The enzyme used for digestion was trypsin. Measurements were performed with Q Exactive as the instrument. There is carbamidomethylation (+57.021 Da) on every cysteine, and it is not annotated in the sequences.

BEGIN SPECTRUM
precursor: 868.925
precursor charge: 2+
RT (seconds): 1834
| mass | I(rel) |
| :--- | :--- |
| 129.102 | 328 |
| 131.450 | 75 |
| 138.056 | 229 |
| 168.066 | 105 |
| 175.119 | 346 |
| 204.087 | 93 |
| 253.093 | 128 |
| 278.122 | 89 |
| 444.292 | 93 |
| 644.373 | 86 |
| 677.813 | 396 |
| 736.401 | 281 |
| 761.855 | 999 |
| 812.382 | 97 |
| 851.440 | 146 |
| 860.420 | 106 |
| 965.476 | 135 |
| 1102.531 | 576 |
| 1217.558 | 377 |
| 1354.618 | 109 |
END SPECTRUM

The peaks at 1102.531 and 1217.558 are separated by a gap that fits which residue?
Peak-to-peak difference 115.027; matches aspartate (D), residue mass 115.027.

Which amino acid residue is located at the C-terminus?
R, arginine.

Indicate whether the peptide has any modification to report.
No modifications to list.

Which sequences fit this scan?
- ITPAHDHNDYEVGLR: very strong, 99%

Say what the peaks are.
y1 at 175.119 | internal HD at 253.093 | y4 at 444.292 | y11^2 at 677.813 | y6 at 736.401 | y13^2 at 761.855 | y14^2 at 812.382 | y8 at 965.476 | y9 at 1102.531 | y10 at 1217.558 | y11 at 1354.618

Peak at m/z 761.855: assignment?
m/z 761.855 is y13^2: the last 13 residues (PAHDHNDYEVGLR), charge 2+.